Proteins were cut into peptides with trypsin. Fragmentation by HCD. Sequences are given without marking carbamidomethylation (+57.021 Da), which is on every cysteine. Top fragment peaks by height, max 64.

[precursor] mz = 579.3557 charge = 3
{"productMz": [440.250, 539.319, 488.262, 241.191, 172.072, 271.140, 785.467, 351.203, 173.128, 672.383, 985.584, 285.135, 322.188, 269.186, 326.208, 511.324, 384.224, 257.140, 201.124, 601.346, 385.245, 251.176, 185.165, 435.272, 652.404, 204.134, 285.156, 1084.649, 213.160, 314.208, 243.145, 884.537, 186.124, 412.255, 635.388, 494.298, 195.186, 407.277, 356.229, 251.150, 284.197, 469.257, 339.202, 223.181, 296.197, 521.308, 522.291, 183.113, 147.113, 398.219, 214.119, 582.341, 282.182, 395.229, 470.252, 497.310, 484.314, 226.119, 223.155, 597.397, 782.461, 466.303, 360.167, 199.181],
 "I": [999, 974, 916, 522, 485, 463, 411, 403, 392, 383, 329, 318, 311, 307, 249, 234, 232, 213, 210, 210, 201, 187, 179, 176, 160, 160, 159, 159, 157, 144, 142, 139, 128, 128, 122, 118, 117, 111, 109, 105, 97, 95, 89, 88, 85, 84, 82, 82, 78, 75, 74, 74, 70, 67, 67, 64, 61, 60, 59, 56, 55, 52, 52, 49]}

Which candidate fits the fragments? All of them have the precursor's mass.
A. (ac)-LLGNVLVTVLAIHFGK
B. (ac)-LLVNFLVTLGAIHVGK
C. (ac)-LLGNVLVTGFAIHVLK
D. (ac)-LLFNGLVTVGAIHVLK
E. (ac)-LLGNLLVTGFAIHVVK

Answer A: (ac)-LLGNVLVTVLAIHFGK. Matched b and y ions: 15 for A, 3 for B, 9 for C, 2 for D and 5 for E.

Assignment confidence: 99%
Assigned peaks:
y1: 147.113
int GN: 172.072
int VT-CO: 173.128
int VT-H2O: 183.113
int VL-CO: 185.165
y2-H2O: 186.124
int VT: 201.124
y2: 204.134
int VL: 213.160
int NV: 214.119
int IH-CO: 223.155
a2: 241.191
int IH: 251.150
b2-H2O: 251.176
int HF-CO: 257.140
b2: 269.186
int GNV: 271.140
int VLA: 284.197
int HF: 285.135
int LGN: 285.156
int LVT-H2O: 296.197
int LVT: 314.208
int AIH: 322.188
b3: 326.208
y3: 351.203
int LGNV: 384.224
int TVLA: 385.245
int IHF: 398.219
a4: 412.255
int LAIH: 435.272
b4: 440.250
int AIHF: 469.257
y4-H2O: 470.252
y4: 488.262
a5: 511.324
b5-H2O: 521.308
b5-NH3: 522.291
b5: 539.319
y5: 601.346
b6: 652.404
y6: 672.383
y15-NH3++: 782.461
y7: 785.467
y8: 884.537
y9: 985.584
y10: 1084.649